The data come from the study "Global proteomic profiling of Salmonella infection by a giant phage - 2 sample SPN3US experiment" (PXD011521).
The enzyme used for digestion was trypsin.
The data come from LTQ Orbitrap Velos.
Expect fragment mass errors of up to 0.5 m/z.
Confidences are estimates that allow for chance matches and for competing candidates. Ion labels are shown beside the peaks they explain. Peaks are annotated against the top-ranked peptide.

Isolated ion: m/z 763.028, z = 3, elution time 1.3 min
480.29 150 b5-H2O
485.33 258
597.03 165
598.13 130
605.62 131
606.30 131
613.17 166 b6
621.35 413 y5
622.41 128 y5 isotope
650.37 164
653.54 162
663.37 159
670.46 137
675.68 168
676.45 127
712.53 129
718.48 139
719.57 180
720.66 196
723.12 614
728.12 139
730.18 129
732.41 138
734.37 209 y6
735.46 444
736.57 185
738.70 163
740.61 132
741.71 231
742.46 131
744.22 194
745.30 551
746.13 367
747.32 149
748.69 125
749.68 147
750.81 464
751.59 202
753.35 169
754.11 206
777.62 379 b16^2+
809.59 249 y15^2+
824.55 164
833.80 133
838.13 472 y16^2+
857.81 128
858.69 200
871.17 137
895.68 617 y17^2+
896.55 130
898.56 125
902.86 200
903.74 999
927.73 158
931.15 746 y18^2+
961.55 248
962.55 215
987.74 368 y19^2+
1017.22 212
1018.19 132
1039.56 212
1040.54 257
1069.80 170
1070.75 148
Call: (ac)-GDVLADGPSTDLGELALGQNM(ox)R 30%
Measured neutral mass: 2286.062 Da